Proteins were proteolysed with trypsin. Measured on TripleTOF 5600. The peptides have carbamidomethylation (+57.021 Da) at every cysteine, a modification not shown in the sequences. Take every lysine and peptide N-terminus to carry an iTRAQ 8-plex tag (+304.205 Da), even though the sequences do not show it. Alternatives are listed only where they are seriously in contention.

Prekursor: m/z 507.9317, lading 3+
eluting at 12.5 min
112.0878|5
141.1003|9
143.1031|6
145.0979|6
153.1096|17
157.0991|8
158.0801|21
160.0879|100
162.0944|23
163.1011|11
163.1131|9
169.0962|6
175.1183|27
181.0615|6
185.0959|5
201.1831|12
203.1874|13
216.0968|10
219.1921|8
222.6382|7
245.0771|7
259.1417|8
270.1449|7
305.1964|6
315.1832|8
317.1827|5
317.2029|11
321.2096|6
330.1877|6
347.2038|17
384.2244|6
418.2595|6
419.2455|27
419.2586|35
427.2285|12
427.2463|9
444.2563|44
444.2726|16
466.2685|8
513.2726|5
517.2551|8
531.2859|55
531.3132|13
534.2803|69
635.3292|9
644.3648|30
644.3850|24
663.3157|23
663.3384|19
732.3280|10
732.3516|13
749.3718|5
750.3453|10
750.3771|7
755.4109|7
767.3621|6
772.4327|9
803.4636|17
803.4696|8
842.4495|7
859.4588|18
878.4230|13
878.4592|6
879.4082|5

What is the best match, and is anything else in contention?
{"NDESQLSPATR": "99%"}

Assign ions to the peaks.
| m/z | ion |
|---|---|
| 175.1183 | y1 |
| 347.2038 | y3 |
| 444.2563 | y4 |
| 531.2859 | y5 |
| 644.3648 | y6 |
| 772.4327 | y7 |
| 859.4588 | y8 |
| 419.2586 | b1 |
| 534.2803 | b2 |
| 663.3157 | b3 |
| 750.3453 | b4 |
| 878.4230 | b5 |
| 259.1417 | y2-NH3 |
| 427.2285 | y4-NH3 |
| 513.2726 | y5-H2O |
| 755.4109 | y7-NH3 |
| 842.4495 | y8-NH3 |
| 517.2551 | b2-NH3 |
| 732.3516 | b4-H2O |
| 635.3292 | a3 |
| 141.1003 | PA-CO internal |
| 169.0962 | PA internal |
| 216.0968 | SQ internal |
| 245.0771 | DE internal |
| 270.1449 | PAT internal |
| 112.0878 | imm R-NH3 |

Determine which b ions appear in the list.
b1, b2, b3, b4 and b5.

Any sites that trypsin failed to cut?
No missed sites.